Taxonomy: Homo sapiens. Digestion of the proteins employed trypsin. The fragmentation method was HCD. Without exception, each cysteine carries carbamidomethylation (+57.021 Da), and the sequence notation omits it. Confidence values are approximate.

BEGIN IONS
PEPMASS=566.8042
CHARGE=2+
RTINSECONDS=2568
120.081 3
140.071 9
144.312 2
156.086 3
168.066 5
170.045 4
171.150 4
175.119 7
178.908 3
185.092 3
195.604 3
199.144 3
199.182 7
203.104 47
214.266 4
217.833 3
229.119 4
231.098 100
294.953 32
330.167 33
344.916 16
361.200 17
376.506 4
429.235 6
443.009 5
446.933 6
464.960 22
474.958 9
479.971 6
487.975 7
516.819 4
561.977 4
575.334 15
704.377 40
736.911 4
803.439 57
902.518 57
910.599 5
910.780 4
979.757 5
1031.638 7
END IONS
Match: TEVVQ(deam)TLWR
Estimated confidence: high
Chemical formula: C51H81N13O16 | Precursor error: +1.3 ppm | Share of listed intensity explained: 67% | Bonds covered: 6 of 8 | Order not fixed by the main ion series: T1-E2, T6-L7
Assignments:
175.119  y1
361.200  y2
575.334  y4
704.377  y5
803.439  y6
902.518  y7
231.098  b2
330.167  b3
429.235  b4
203.104  a2
171.150  internal VV-28
199.144  internal VV
229.119  internal EV